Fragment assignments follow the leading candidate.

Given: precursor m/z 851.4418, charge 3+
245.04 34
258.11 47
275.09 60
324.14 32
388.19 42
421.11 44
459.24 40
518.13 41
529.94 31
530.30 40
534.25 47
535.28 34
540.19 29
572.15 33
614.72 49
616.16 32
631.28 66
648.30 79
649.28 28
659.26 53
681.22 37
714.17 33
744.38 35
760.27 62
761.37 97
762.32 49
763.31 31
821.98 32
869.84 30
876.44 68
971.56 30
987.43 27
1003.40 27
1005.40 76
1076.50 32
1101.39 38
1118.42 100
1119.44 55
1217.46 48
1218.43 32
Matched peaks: y2 (275.09) | y3 (388.19) | y4 (459.24) | y5 (530.30) | y6 (659.26) | y7 (760.27) | y9 (1003.40) | y10 (1118.42) | y11 (1217.46) | b6 (648.30) | b7 (761.37) | b8 (876.44) | b9 (1005.40) | b10 (1076.50) | b6-NH3 (631.28) | b7-NH3 (744.38) | b9-H2O (987.43) | b6+i (649.28) | b7+i (762.32) | y10+i (1119.44) | y11+i (1218.43)
Top candidate: NPPILILDEATSAVDNETEAAIQK - 99%
Intensity explained: 62%; Cleavages seen: 14 of 23; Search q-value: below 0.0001; From protein: ABC transporter related (Tery_0828, Q117T2); Position in protein: 508-531; Species: Trichodesmium erythraeum; Observed mass: 2551.304 Da; Residues the ladder does not order: N1-I6, T11-A13, N16-E17, Q23-K24

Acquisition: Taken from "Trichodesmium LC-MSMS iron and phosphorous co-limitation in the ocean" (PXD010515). Taxon: Trichodesmium erythraeum IMS101. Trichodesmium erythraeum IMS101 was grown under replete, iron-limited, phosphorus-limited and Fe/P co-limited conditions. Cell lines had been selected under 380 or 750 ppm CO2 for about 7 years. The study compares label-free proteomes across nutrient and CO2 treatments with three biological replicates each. Conditions of this sample: strain: IMS101. For digestion, trypsin was used. Instrument for these spectra: Orbitrap Fusion. Expect fragment mass errors of up to 0.5 m/z.